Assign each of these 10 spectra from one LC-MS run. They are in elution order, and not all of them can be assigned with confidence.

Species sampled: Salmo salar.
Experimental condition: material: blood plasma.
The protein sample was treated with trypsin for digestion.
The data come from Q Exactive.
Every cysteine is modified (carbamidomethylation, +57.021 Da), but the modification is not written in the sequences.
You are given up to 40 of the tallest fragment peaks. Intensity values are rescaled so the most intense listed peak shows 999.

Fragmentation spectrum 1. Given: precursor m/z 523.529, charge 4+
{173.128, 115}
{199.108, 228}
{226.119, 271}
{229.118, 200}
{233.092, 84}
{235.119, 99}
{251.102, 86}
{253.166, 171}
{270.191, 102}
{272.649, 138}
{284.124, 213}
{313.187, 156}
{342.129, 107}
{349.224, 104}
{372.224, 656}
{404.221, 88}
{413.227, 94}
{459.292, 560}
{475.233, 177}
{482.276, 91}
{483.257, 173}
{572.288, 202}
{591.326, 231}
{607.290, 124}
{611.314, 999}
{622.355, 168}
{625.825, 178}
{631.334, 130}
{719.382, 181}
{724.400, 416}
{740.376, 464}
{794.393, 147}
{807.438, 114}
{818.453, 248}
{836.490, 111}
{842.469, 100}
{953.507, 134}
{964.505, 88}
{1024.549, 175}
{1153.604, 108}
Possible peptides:
1) KVCSPPAVPEGMTLYPSKK picked at isotope +2, firm, 99%
Formula: C93H153N23O27S2
Protein: Complement component C6 (CO6, C0H9G0)
Taxon: Salmo salar
Precursor neutral mass: 2090.087 Da (M+2 peak)
Order not shown by the fragments: K1-S4, P6-A7, P9-E10, G11-M12, T13-L14, P16-K19
Matched peaks: 229.118 -> b4-H2O++, 284.124 -> int PEG, 313.187 -> int PSK, 459.292 -> y4, 475.233 -> b4, 572.288 -> b5, 622.355 -> y5, 625.825 -> y11++, 740.376 -> b7, 836.490 -> y7, 1024.549 -> y9

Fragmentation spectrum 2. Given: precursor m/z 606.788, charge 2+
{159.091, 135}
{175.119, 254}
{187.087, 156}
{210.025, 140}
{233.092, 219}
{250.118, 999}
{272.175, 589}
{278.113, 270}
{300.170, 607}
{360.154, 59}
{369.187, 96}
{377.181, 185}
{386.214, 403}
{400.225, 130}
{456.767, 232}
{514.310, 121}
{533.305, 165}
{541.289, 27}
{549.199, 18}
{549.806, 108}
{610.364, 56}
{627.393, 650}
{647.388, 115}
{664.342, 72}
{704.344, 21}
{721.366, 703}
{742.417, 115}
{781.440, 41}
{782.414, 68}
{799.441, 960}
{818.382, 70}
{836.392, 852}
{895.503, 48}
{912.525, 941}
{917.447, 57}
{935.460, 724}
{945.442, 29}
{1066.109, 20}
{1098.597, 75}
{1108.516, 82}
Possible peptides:
1) NYVDGMSSALR, firm, 99%
Formula: C50H81N15O18S
Precursor neutral mass: 1211.561 Da
Order not shown by the fragments: N1-Y2, S7-L10
Matched peaks: 175.119 -> y1, 250.118 -> a2, 278.113 -> b2, 360.154 -> b3-NH3, 377.181 -> b3, 533.305 -> y5, 664.342 -> y6, 704.344 -> y7-NH3, 721.366 -> y7, 818.382 -> y8-H2O, 836.392 -> y8, 917.447 -> y9-H2O, 935.460 -> y9

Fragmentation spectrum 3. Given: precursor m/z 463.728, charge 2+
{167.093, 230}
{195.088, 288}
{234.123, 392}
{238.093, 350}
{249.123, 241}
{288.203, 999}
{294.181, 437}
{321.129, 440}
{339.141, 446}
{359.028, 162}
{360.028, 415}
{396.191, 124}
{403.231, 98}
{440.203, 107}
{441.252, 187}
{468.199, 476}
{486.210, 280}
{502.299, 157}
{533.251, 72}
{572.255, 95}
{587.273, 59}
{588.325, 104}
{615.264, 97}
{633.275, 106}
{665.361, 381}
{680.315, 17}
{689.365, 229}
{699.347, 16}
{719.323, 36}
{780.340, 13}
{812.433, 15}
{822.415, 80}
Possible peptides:
1) (carb)-GHTFFFK, good, 90%
Formula: C46H59N11O10
Protein: Hemopexin (hpxb, A0A1S3MVQ2)
Taxon: Salmo salar
Precursor neutral mass: 925.441 Da
Order not shown by the fragments: G1-H2
Matched peaks: 238.093 -> b2, 249.123 -> int TF, 294.181 -> y2, 321.129 -> b3-H2O, 339.141 -> b3, 396.191 -> int TFF, 441.252 -> y3, 468.199 -> b4-H2O, 486.210 -> b4, 533.251 -> int HTFF, 615.264 -> b5-H2O, 633.275 -> b5, 689.365 -> y5, 780.340 -> b6

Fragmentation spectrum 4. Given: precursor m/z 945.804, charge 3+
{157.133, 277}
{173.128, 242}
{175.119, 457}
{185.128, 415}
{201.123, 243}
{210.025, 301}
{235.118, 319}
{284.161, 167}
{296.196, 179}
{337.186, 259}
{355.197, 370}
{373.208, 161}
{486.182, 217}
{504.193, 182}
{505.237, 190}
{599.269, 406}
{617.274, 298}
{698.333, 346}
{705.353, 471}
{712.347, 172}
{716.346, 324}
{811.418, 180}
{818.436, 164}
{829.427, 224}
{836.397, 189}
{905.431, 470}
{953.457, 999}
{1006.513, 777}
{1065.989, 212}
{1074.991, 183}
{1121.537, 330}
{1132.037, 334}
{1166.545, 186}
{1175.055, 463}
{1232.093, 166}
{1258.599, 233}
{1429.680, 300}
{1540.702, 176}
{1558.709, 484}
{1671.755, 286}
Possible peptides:
1) LATSLSLENPHIEGNHDSTISLNTDR picked at isotope +1, firm, 98%
Formula: C118H192N36O45
Precursor neutral mass: 2834.390 Da (M+1 peak)
Order not shown by the fragments: L1-A2, T3-S4, S6-L7, E8-N9, P10-H11, E13-N15, S18-T19, S21-L22, N23-D25
Matched peaks: 157.133 -> a2, 173.128 -> int SL-CO, 175.119 -> y1, 185.128 -> b2, 201.123 -> int SL, 235.118 -> int PH, 355.197 -> b4-H2O, 373.208 -> b4, 505.237 -> y4, 705.353 -> y6, 818.436 -> y7, 836.397 -> y15++, 953.457 -> y17++, 1006.513 -> y9, 1065.989 -> y19-H2O++, 1074.991 -> y19++, 1121.537 -> y10, 1166.545 -> y21-NH3++, 1175.055 -> y21++, 1258.599 -> y11, 1540.702 -> y14-H2O, 1558.709 -> y14

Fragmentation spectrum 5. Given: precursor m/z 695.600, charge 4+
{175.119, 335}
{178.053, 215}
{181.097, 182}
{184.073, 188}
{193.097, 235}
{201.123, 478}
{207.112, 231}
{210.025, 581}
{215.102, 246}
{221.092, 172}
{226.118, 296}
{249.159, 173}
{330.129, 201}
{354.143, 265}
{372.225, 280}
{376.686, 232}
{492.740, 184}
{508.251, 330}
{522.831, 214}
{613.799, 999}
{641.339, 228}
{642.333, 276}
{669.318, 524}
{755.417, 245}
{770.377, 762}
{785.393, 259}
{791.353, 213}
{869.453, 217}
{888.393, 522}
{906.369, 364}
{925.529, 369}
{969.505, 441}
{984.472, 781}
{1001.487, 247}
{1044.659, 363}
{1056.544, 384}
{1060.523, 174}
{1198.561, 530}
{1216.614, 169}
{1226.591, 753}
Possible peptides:
1) RPGTQTEVDVDLLQPQIHQDAFDR picked at isotope +1, good, 90%
Formula: C119H188N36O41
Protein: Fibronectin (fn1a, A0ABM3DPW9)
Taxon: Salmo salar
Precursor neutral mass: 2778.371 Da (M+1 peak)
Order not shown by the fragments: R1-T6, V10-D11, L12-Q14, P15-Q16, H18-D20, A21-D23
Matched peaks: 175.119 -> y1, 215.102 -> int VD, 226.118 -> int QP, 330.129 -> int DVD, 376.686 -> b7-H2O++, 492.740 -> b9++, 508.251 -> y4, 613.799 -> y10++, 641.339 -> b6, 669.318 -> y11-NH3++, 770.377 -> b7, 869.453 -> b8, 888.393 -> y7, 984.472 -> b9, 1001.487 -> y8, 1060.523 -> y18-H2O++, 1198.561 -> b11, 1226.591 -> y10

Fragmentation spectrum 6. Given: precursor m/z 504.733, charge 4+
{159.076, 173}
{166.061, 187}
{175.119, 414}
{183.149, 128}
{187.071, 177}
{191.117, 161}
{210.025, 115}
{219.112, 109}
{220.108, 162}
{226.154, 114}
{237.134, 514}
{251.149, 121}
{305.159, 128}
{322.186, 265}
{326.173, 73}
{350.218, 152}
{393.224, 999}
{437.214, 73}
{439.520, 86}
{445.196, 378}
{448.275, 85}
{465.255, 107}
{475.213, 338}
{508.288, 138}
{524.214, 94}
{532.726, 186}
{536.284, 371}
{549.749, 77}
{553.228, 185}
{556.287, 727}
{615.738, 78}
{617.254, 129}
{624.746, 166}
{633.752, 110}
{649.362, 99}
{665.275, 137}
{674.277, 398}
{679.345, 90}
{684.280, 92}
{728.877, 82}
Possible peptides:
1) VHLDAITSDDAGNIYAFR + a calcium ion in place of two protons (+37.947 Da) (site open), good, 90%
Protein: Hemopexin (hpxa, A0A1S3PQV6)
Taxon: Salmo salar
Precursor neutral mass: 2014.903 Da
Matched peaks: 159.076 -> int DA-CO, 175.119 -> y1, 187.071 -> int DA, 191.117 -> int AF-CO, 219.112 -> int AF, 237.134 -> b2, 251.149 -> int HL, 305.159 -> y2-NH3, 322.186 -> y2, 350.218 -> b3, 393.224 -> y3, 437.214 -> int HLDA, 508.288 -> a5, 524.214 -> y9-NH3++, 532.726 -> y9++, 536.284 -> b5, 553.228 -> b10++, 556.287 -> y4, 617.254 -> b12++, 624.746 -> y11-H2O++, 633.752 -> y11++, 649.362 -> b6, 665.275 -> b13-H2O++, 674.277 -> b13++, 684.280 -> y12++

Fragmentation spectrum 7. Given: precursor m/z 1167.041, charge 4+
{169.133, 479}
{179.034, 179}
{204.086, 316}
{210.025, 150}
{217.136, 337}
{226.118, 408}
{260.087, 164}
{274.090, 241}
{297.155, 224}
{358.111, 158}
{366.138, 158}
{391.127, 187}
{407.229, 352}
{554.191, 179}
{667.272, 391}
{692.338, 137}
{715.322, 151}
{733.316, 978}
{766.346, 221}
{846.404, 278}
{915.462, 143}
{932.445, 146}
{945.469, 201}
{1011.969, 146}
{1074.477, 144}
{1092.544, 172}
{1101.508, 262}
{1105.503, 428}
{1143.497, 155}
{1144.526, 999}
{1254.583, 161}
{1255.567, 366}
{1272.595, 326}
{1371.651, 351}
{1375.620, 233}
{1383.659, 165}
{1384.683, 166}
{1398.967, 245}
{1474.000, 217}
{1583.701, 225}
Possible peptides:
1) IMPQASFDQLHMVSETVHDVLHACCKDEPGHFVLPCAEEK picked at isotope +3, tentative, 55%
Precursor neutral mass: 4664.135 Da (M+3 peak)
Matched peaks: 217.136 -> a2, 297.155 -> int PQA, 692.338 -> y12++, 733.316 -> y6, 846.404 -> y7, 945.469 -> y8, 1092.544 -> y9, 1383.659 -> y12

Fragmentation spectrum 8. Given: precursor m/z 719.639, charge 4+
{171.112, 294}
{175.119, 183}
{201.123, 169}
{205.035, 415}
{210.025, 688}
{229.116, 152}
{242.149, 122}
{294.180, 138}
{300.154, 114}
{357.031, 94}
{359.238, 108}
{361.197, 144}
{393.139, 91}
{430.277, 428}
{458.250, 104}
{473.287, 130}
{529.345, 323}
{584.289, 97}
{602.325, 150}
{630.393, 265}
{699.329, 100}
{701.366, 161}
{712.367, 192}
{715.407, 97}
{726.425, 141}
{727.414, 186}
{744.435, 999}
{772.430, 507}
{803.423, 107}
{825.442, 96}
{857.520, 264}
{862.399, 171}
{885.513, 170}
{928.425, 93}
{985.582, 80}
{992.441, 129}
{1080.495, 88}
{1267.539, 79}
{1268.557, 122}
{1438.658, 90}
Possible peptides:
1) IDLQNDYFAIIKPETQQINTVALAR picked at isotope +1, firm, 98%
Formula: C129H208N34O40
Precursor neutral mass: 2874.527 Da (M+1 peak)
Order not shown by the fragments: I1-D2, L3-D6, F8-A9, I10-Q16, L23-A24
Matched peaks: 171.112 -> int VA, 175.119 -> y1, 201.123 -> a2, 229.116 -> b2, 242.149 -> int LQ, 359.238 -> y3, 393.139 -> int NDY, 430.277 -> y4, 529.345 -> y5, 630.393 -> y6, 699.329 -> b6, 726.425 -> y7-H2O, 727.414 -> y7-NH3, 744.435 -> y7, 857.520 -> y8, 862.399 -> b7, 985.582 -> y9, 992.441 -> b8-NH3, 1080.495 -> b9

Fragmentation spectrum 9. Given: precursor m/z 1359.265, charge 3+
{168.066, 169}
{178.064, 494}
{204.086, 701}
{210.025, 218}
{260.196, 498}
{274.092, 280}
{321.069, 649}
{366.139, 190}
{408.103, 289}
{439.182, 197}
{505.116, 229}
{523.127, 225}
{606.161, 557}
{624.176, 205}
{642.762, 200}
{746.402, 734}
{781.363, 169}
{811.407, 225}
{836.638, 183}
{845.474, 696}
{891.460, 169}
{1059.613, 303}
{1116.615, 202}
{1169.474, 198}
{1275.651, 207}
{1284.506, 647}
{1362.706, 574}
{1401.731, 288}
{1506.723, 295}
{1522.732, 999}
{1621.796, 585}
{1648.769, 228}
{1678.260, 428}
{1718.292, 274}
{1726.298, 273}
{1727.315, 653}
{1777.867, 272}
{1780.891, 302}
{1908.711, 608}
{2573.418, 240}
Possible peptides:
1) CCSDTPPEDCERDVADLFQSAVCSSETLVEKNDLK picked at isotope +1, good, 90%
Formula: C165H264N46O66S4
Precursor neutral mass: 4074.773 Da (M+1 peak)
Order not shown by the fragments: P6-A21, S24-E26, T27-L28, E30-D33, L34-K35
Matched peaks: 260.196 -> y2, 321.069 -> b2, 408.103 -> b3, 439.182 -> int PPED, 505.116 -> b4-H2O, 523.127 -> b4, 606.161 -> b5-H2O, 624.176 -> b5, 746.402 -> y6, 811.407 -> y14++, 845.474 -> y7, 1059.613 -> y9, 1362.706 -> y12, 1522.732 -> y13, 1621.796 -> y14, 1726.298 -> y30++

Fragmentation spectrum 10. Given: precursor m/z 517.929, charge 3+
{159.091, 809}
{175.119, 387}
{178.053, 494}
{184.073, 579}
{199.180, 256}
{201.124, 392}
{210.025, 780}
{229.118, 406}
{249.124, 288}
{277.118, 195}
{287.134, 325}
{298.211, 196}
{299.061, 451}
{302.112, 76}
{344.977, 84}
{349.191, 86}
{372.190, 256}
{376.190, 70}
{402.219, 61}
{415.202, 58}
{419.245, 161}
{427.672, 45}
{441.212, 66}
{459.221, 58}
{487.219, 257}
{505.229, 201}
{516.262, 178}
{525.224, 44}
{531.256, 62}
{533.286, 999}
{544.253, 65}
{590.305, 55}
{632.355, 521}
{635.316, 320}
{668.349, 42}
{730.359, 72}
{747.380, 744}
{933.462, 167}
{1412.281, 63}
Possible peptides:
1) EFLDIWDVNMLR picked at isotope +1, firm, 99%
Formula: C71H107N17O20S
Precursor neutral mass: 1550.765 Da (M+1 peak)
Order not shown by the fragments: E1-F2, L3-D4, M10-L11
Matched peaks: 159.091 -> immonium W, 175.119 -> y1, 201.124 -> int LD-CO, 229.118 -> int LD, 249.124 -> a2, 277.118 -> b2, 302.112 -> int WD, 372.190 -> b3-H2O, 376.190 -> int FLD, 402.219 -> y3-NH3, 419.245 -> y3, 487.219 -> b4-H2O, 505.229 -> b4, 516.262 -> y4-NH3, 533.286 -> y4, 632.355 -> y5, 730.359 -> y6-NH3, 747.380 -> y6, 933.462 -> y7